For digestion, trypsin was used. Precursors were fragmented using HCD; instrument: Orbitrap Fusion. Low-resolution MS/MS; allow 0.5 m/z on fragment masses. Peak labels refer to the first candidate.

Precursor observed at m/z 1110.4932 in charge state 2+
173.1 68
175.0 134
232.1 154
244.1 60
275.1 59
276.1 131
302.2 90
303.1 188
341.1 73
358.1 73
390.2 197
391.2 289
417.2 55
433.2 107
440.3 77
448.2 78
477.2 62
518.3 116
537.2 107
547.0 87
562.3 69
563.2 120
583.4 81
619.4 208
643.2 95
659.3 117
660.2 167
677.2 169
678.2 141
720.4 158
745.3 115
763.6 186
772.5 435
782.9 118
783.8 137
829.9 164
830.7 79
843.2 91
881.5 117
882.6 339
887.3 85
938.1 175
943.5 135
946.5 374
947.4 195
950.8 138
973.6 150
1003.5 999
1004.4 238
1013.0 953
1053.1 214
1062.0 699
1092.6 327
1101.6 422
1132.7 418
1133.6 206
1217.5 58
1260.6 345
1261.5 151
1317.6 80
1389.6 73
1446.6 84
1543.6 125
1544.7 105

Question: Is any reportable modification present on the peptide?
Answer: No modifications to list.

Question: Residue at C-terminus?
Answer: Arginine (R).

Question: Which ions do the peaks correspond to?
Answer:
* 175.0 = y1+
* 232.1 = y2+
* 303.1 = y3+
* 390.2 = y4+
* 518.3 = y5+
* 619.4 = y6+
* 720.4 = y7+
* 946.5 = y9+
* 1003.5 = y10+
* 1132.7 = y11+
* 1260.6 = y12+
* 1389.6 = y13+
* 1446.6 = y14+
* 1543.6 = y15+
* 772.5 = y15++
* 829.9 = y16++
* 173.1 = b2+
* 448.2 = b4+
* 563.2 = b5+
* 677.2 = b6+
* 1217.5 = b11+
* 302.2 = b3-H2O+
* 659.3 = b6-H2O+
* 660.2 = b6-NH3+
* 943.5 = b9-NH3+
* 1101.6 = precursor-H2O++
* 947.4 = y9+ M+1
* 1004.4 = y10+ M+1
* 1133.6 = y11+ M+1
* 1261.5 = y12+ M+1
* 1544.7 = y15+ M+1

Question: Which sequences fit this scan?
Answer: TAFQDNPGEQEGPETTQSAGR - 0.99

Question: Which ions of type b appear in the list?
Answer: b2, b4, b5, b6 and b11.

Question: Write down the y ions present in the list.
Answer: y1, y2, y3, y4, y5, y6, y7, y9, y10, y11, y12, y13, y14, y15 and y16.